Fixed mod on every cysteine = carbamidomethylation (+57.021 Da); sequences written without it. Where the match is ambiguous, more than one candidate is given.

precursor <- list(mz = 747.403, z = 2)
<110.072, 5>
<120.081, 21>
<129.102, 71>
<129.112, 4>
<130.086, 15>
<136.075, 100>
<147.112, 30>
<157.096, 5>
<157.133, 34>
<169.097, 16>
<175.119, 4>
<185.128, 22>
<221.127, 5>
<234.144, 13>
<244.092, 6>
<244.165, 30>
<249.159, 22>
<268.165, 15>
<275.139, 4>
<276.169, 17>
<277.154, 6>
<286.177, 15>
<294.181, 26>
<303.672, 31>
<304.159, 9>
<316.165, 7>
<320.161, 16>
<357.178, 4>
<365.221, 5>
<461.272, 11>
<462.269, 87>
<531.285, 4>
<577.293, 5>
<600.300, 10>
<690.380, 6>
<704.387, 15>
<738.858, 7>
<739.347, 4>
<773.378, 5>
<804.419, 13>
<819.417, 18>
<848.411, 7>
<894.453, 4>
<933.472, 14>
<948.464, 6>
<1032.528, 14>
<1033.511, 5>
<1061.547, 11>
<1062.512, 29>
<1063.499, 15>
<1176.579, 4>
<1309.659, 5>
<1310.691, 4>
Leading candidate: AITFKENLDPAFK (0.99)
Monoisotopic mass: 1492.7926 Da; Backbone bonds with an ion: 11 of 12; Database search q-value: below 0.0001; Taxon: Streptococcus mutans; Measured neutral mass: 1492.791 Da; Order taken from the database: A1-I2
Fragment matches:
<110.072, 5> <none>
<120.081, 21> <immonium F>
<129.102, 71> <y1-H2O>
<129.112, 4> <none>
<130.086, 15> <y1-NH3>
<136.075, 100> <none>
<147.112, 30> <y1>
<157.096, 5> <none>
<157.133, 34> <a2>
<169.097, 16> <internal PA>
<175.119, 4> <none>
<185.128, 22> <b2>
<221.127, 5> <none>
<234.144, 13> <none>
<244.092, 6> <internal EN>
<244.165, 30> <none>
<249.159, 22> <none>
<268.165, 15> <b3-H2O>
<275.139, 4> <none>
<276.169, 17> <y2-H2O>
<277.154, 6> <y2-NH3>
<286.177, 15> <b3>
<294.181, 26> <y2>
<303.672, 31> <none>
<304.159, 9> <none>
<316.165, 7> <internal PAF>
<320.161, 16> <none>
<357.178, 4> <internal ENL>
<365.221, 5> <y3>
<461.272, 11> <none>
<462.269, 87> <y4>
<531.285, 4> <y9++>
<577.293, 5> <y5>
<600.300, 10> <none>
<690.380, 6> <b6>
<704.387, 15> <none>
<738.858, 7> <none>
<739.347, 4> <none>
<773.378, 5> <none>
<804.419, 13> <b7>
<819.417, 18> <none>
<848.411, 7> <none>
<894.453, 4> <none>
<933.472, 14> <y8>
<948.464, 6> <none>
<1032.528, 14> <b9>
<1033.511, 5> <none>
<1061.547, 11> <y9>
<1062.512, 29> <none>
<1063.499, 15> <none>
<1176.579, 4> <none>
<1309.659, 5> <y11>
<1310.691, 4> <none>

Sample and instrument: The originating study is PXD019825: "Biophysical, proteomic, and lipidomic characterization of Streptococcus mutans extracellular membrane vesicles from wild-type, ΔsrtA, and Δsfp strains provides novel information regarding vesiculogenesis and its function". Organism of origin: Streptococcus mutans serotype C. Sample conditions: material: cytoplasmic membrane; medium: Terleckyj defined medium; genotype: wild type. Enzymatic digestion was performed using trypsin. Mass spectrometer used: Q Exactive HF.